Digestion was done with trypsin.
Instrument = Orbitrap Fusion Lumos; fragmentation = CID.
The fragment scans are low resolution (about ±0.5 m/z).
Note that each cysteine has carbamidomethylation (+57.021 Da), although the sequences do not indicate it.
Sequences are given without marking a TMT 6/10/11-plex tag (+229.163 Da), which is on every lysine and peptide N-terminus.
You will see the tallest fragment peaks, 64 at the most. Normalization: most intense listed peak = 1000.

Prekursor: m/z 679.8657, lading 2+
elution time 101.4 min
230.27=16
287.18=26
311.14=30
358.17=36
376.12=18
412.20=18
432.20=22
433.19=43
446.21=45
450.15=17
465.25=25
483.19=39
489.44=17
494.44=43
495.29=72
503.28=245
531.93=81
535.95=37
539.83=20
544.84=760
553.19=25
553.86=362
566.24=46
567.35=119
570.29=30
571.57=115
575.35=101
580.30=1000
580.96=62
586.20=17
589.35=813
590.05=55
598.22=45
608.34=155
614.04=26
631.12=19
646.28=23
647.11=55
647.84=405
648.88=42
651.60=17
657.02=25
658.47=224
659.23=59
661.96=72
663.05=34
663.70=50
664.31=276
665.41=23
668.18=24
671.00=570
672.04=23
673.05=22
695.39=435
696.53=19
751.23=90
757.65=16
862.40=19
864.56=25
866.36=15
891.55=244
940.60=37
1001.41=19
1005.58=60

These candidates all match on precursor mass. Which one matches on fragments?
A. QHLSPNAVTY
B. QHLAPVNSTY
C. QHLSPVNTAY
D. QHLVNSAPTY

The peptide is QHLSPVNTAY (C).

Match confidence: secure
Interpreted peaks: 358.17 (b1); 495.29 (b2); 503.28 (b7++); 553.86 (b8++); 567.35 (y5); 580.30 (a3); 589.35 (b9++); 608.34 (b3); 646.28 (y6-H2O); 664.31 (y6); 665.41 (y6 13C); 671.00 (parent-H2O++); 695.39 (b4); 696.53 (b4 13C); 751.23 (y7); 864.56 (y8); 891.55 (b6); 1005.58 (b7)